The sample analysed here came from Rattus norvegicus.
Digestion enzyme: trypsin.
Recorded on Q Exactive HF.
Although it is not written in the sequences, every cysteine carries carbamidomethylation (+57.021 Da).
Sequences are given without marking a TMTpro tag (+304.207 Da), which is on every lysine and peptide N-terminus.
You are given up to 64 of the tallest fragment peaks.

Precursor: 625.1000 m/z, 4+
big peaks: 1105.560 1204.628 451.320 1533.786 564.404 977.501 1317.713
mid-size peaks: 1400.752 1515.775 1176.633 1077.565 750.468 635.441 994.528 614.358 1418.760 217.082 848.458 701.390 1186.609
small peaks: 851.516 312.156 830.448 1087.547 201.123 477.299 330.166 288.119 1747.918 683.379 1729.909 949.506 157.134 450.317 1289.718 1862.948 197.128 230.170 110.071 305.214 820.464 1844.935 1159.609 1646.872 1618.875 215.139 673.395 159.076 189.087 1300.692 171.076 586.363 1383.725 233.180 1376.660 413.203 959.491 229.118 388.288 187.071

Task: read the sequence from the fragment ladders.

Given a precursor m/z of 625.1000 and a charge of 4+, the neutral mass equals 2496.371 Da.

In the y series, reading runs from the C-terminus and begins at water plus a proton (19.018):
y1 451.320: +432.302 = K(+304.21)
y2 564.404: +113.084 = L/I
y3 635.441: +71.037 = A
y4 750.468: +115.027 = D
y5 851.516: +101.048 = T
Last y -> MH+ (whole peptide): 1645.86 = an unassigned stretch

b ladder, starting at 1.007 for a proton, read from the N-terminus:
b2 477.299: +476.292 = a gap, perhaps A + T, after taking off the terminal +304.21
b3 614.358: +137.059 = H
b4 701.390: +87.032 = S
b5 848.458: +147.068 = F
b6 977.501: +129.043 = E
b7 1105.560: +128.059 = Q
b8 1204.628: +99.068 = V
b9 1317.713: +113.085 = L/I
b10 1418.760: +101.047 = T
b11 1533.786: +115.026 = D
b12 1646.872: +113.086 = L/I
b13 1747.918: +101.046 = T
b14 1862.948: +115.030 = D
From the last b ion to the whole peptide (MH+ - H2O): 616.42 = an unassigned stretch

What the steps support is <476.292>HSFEQVLTDLTDALK; they leave the rest open. Any L could be I.

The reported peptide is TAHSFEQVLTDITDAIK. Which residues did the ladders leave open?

The gap of 476.292 is [TMTpro]-TA, calculated 476.292.
The peptide's calculated mass is 2496.372 Da.

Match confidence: 0.99
Identified fragments: 110.071 (Imm-H); 159.076 (internal DA-CO); 187.071 (internal DA); 189.087 (internal TD-CO); 197.128 (internal LT-H2O); 201.123 (internal DI-CO); 215.139 (internal LT); 217.082 (internal TD); 229.118 (internal DI); 288.119 (internal TDA); 305.214 (intact tag); 312.156 (internal LTD-H2O); 330.166 (internal LTD); 451.320 (y1+); 477.299 (b2+); 564.404 (y2+); 586.363 (a3+); 614.358 (b3+); 635.441 (y3+); 673.395 (a4+); 683.379 (b4-H2O+); 701.390 (b4+); 750.468 (y4+); 820.464 (a5+); 830.448 (b5-H2O+); 848.458 (b5+); 851.516 (y5+); 949.506 (a6+); 959.491 (b6-H2O+); 977.501 (b6+); 1077.565 (a7+); 1087.547 (b7-H2O+); 1105.560 (b7+); 1176.633 (a8+); 1186.609 (b8-H2O+); 1204.628 (b8+); 1289.718 (a9+); 1300.692 (b9-NH3+); 1317.713 (b9+); 1400.752 (b10-H2O+); 1418.760 (b10+); 1515.775 (b11-H2O+); 1533.786 (b11+); 1618.875 (a12+); 1646.872 (b12+); 1729.909 (b13-H2O+); 1747.918 (b13+); 1844.935 (b14-H2O+); 1862.948 (b14+)